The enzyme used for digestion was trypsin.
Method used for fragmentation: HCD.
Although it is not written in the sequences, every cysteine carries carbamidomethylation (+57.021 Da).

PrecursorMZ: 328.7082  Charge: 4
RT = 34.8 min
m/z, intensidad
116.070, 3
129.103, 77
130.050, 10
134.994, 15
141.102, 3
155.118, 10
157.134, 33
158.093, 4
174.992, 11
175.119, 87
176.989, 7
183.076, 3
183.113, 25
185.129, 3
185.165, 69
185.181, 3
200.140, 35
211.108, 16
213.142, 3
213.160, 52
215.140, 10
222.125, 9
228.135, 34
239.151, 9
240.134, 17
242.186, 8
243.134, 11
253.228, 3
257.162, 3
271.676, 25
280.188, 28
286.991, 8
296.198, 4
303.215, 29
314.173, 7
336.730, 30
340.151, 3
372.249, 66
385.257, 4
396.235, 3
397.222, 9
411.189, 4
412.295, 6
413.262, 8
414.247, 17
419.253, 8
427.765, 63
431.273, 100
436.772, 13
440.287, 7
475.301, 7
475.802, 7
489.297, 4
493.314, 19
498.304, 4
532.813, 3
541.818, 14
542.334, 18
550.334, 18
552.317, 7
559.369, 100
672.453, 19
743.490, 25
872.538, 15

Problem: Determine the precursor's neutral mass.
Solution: First m/z − 1.00728, then × 4: 1310.804 Da.

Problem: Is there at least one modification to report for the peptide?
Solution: No modifications to list.

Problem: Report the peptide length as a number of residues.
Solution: The peptide is 11 residues long.

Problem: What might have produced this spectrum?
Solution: VLNLEALKQKR, probability 99%

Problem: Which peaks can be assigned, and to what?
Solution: 559.369 is y4, 431.273 is y3, 175.119 is y1, 185.165 is a2, 372.249 is y6^2, 427.765 is y7-18^2, 213.160 is b2, 200.140 is internal LN-28, 228.135 is internal LN, 157.134 is internal AL-28, 336.730 is y5^2, 303.215 is y2, 280.188 is y4^2, 271.676 is y4-17^2, 743.490 is y6, 493.314 is y8^2, 672.453 is y5, 550.334 is y9^2, 414.247 is y3-17, 872.538 is y7, 541.818 is y9-17^2, 436.772 is y7^2, 243.134 is internal LE, 215.140 is internal LE-28, 413.262 is y3-18, 242.186 is internal LK, 440.287 is b4, 314.173 is internal LEA, 412.295 is a4, 158.093 is y1-17, 385.257 is internal KQK, 185.129 is internal AL, 257.162 is internal KQ

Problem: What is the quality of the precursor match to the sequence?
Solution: The mass error is +0.2 ppm, as the calculated m/z is 328.7081.

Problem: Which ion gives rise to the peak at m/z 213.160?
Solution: m/z 213.160 is labelled b2, which refers to the first 2 residues (VL), charge 1+.

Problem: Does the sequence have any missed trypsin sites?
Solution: No cut occurred after K8 and K10, so the count is 2.

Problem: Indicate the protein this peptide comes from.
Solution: DENN domain-containing protein 10 (DENND10, Q8TCE6), residues 326 to 336 (shared; other genes: 1).